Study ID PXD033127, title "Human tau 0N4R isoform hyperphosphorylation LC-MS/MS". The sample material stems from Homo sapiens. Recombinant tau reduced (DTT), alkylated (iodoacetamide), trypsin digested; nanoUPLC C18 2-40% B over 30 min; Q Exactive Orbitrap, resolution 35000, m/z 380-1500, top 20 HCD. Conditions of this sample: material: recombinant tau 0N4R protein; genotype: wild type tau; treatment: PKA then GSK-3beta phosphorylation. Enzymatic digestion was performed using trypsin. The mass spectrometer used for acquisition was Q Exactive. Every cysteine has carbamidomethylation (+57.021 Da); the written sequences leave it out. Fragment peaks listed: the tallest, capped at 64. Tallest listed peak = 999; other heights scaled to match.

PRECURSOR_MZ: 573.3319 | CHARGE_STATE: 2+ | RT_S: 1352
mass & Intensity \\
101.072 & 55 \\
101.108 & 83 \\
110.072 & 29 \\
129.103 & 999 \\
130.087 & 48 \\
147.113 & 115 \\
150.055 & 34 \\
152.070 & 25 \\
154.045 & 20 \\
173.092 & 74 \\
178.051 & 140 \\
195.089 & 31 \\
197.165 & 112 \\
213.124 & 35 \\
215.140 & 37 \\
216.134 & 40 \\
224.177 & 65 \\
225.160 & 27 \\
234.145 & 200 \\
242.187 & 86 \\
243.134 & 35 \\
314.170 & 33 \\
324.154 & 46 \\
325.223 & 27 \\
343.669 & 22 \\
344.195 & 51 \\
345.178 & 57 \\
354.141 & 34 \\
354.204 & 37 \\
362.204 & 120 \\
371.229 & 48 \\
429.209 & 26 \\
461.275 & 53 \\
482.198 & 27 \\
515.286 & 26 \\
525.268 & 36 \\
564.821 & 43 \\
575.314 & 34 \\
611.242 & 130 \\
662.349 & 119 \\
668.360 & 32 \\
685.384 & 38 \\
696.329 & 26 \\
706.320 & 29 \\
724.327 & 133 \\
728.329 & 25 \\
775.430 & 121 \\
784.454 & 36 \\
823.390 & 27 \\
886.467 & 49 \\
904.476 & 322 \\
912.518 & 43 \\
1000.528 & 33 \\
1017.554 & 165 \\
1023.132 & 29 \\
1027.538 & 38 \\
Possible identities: no confident match
Neutral mass: 1144.649 Da